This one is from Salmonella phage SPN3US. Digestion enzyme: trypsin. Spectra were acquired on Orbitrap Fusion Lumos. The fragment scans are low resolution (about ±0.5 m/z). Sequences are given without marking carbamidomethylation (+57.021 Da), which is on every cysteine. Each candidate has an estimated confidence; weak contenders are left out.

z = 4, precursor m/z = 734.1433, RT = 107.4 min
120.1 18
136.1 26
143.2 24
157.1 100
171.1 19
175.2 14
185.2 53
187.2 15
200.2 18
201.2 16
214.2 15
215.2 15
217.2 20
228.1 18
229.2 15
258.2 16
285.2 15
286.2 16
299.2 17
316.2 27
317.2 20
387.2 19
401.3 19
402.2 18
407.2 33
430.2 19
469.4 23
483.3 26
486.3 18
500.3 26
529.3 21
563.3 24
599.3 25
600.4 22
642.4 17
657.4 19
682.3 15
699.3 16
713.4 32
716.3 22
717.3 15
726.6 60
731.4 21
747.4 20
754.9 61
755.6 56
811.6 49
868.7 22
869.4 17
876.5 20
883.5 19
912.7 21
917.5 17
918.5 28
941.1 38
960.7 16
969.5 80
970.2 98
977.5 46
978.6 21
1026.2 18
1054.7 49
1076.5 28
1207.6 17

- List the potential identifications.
  1. AITDVVNIGIGGSDLGPFMVTEALRPYK (very strong)

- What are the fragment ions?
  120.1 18 imm. F
136.1 26 imm. Y
143.2 24 none
157.1 100 a2
171.1 19 none
175.2 14 none
185.2 53 b2
187.2 15 none
200.2 18 none
201.2 16 none
214.2 15 none
215.2 15 none
217.2 20 none
228.1 18 none
229.2 15 none
258.2 16 a3
285.2 15 none
286.2 16 b3
299.2 17 none
316.2 27 none
317.2 20 none
387.2 19 none
401.3 19 b4
402.2 18 none
407.2 33 y3
430.2 19 none
469.4 23 none
483.3 26 none
486.3 18 none
500.3 26 b5
529.3 21 none
563.3 24 y4
599.3 25 b6
600.4 22 none
642.4 17 none
657.4 19 none
682.3 15 none
699.3 16 none
713.4 32 b7 or b15^2+
716.3 22 none
717.3 15 none
726.6 60 y12^2+
731.4 21 none
747.4 20 y6
754.9 61 y13^2+
755.6 56 none
811.6 49 y14^2+
868.7 22 none
869.4 17 y15^2+
876.5 20 y7
883.5 19 b9
912.7 21 y16^2+
917.5 17 none
918.5 28 none
941.1 38 y17^2+
960.7 16 none
969.5 80 y18^2+
970.2 98 none
977.5 46 y8
978.6 21 none
1026.2 18 y19^2+
1054.7 49 y20^2+
1076.5 28 y9
1207.6 17 y10

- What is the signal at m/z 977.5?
  At m/z 977.5 the ion is y8, which denotes the last 8 residues (TEALRPYK), charge 1+.